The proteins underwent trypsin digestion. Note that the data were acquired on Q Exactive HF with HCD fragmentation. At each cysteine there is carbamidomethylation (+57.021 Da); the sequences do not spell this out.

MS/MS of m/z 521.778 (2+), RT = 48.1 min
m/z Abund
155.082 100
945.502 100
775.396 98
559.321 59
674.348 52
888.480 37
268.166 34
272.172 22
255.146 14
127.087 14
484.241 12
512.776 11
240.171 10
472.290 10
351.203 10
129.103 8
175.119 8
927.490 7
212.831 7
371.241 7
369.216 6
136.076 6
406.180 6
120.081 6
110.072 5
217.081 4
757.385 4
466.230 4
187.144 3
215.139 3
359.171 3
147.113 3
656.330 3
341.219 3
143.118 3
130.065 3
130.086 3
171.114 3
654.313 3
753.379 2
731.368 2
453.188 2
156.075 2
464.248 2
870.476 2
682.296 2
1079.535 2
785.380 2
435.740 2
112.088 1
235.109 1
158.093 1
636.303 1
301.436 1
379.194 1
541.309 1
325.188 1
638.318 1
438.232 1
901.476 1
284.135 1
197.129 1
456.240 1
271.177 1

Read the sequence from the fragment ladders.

Precursor m/z = 521.778, charge = 2+, neutral mass = 1041.541 Da.

The y ions, taken from the C-terminus, build up from water plus a proton (19.018):
y1 175.119: +156.101 = R
y2 272.172: +97.053 = P
y3 371.241: +99.069 = V
y4 472.290: +101.049 = T
y5 559.321: +87.031 = S
y6 674.348: +115.027 = D
y7 775.396: +101.048 = T
y8 888.480: +113.084 = L/I
y9 945.502: +57.022 = G
From the last y ion to the whole peptide (MH+): 97.05 = P

Here is the b series, read from the N-terminus and starting from a proton (1.007):
b2 155.082: +154.075 = a gap that may be G + P (this step gives no order)
b3 268.166: +113.084 = L/I
b4 369.216: +101.050 = T
b5 484.241: +115.025 = D

PGLTDSTVPR matches; calculated mass 1041.545 Da. Caveat: nothing in these steps tells L from I.

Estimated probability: 0.99
Assignments:
  175.119 y1
  272.172 y2
  371.241 y3
  472.290 y4
  559.321 y5
  674.348 y6
  775.396 y7
  888.480 y8
  945.502 y9
  155.082 b2
  268.166 b3
  369.216 b4
  484.241 b5
  158.093 y1-NH3
  255.146 y2-NH3
  541.309 y5-H2O
  757.385 y7-H2O
  379.194 y7-H2O 2+
  870.476 y8-H2O
  435.740 y8-H2O 2+
  927.490 y9-H2O
  464.248 y9-H2O 2+
  351.203 b4-H2O
  466.230 b5-H2O
  654.313 b7-H2O
  753.379 b8-H2O
  127.087 a2
  240.171 a3
  341.219 a4
  512.776 parent-H2O 2+
  143.118 int(GL-CO)
  171.114 int(GL)
  187.144 int(LT-CO)
  197.129 int(VP)
  215.139 int(LT)
  217.081 int(TD)
  112.088 imm. R-NH3